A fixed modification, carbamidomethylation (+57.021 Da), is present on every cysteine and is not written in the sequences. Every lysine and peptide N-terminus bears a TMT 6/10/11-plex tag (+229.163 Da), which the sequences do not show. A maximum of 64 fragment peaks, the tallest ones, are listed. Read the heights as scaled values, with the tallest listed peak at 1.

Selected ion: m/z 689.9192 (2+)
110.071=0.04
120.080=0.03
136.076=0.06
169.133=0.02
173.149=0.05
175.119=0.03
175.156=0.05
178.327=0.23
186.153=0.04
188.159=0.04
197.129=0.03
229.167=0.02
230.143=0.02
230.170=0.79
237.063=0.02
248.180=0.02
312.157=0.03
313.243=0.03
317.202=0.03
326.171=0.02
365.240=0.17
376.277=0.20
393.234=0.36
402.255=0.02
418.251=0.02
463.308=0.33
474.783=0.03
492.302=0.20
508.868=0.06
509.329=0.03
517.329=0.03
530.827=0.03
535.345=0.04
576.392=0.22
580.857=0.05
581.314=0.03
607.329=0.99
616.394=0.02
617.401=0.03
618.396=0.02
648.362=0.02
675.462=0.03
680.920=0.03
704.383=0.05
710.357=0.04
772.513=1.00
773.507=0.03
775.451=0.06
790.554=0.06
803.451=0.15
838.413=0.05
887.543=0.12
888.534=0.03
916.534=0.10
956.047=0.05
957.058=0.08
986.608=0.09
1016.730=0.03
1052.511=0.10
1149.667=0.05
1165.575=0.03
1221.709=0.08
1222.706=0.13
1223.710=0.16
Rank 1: YVDPVISK
Estimated confidence: firm, 99%
Modified residues: only the fixed ones; Formula: C59[13C]8H109N11[15N]2O17; Calculated mass: 1377.8273 Da; Explained intensity: 72%; Bond coverage: 7 of 7; Protein: Ensconsin (MAP7, Q14244)
Fragment assignments: 376.277 y1; 463.308 y2; 576.392 y3; 675.462 y4; 772.513 y5; 887.543 y6; 986.608 y7; 393.234 b1; 492.302 b2; 607.329 b3; 704.383 b4; 803.451 b5; 916.534 b6; 365.240 a1; 775.451 a5; 888.534 a6; 680.920 precursor-H2O^2; 169.133 internal PV-CO; 197.129 internal PV; 312.157 internal VDP; 136.076 imm(Y); 230.170 whole tag

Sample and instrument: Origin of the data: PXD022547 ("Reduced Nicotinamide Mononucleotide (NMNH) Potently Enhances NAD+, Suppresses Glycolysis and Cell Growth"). The sample material stems from Homo sapiens. The enzyme used for digestion was trypsin. Fragment spectra were generated by HCD and measured on Orbitrap Fusion Lumos.